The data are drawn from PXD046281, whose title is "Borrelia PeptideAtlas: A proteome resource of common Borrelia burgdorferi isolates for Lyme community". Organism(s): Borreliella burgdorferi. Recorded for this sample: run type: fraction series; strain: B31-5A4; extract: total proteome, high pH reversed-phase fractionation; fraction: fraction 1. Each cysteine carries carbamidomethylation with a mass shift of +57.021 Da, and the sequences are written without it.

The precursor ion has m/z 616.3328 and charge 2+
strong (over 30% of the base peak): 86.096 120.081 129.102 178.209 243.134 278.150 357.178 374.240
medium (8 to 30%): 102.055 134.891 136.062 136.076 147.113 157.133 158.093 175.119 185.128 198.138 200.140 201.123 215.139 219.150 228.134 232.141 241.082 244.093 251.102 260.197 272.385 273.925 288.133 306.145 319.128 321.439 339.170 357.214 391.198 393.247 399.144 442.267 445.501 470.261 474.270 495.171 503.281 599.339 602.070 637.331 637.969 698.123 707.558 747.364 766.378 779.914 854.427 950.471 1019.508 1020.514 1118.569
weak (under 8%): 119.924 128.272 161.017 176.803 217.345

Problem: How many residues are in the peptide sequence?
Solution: A total of 9 residues.

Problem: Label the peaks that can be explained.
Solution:
- y1+ +R, 175.119
- y8+, 1118.569
- b2+ +LE, 243.134
- b4+ +LF, 503.281
- y1-NH3+, 158.093
- a2+, 215.139
- internal-LFL, 374.240
- immonium L/I, 86.096
- immonium E, 102.055
- immonium F, 120.081

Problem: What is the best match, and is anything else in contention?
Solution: LELFLT(+79.97)FIR 99%

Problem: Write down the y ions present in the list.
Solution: y1 and y8.

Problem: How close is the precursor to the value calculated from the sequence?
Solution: The mass error is +7.9 ppm, as the calculated m/z is 616.3280.

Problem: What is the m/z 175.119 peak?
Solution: The peak at m/z 175.119 is the ion y1+, which here means the last residue (R), charge 1+.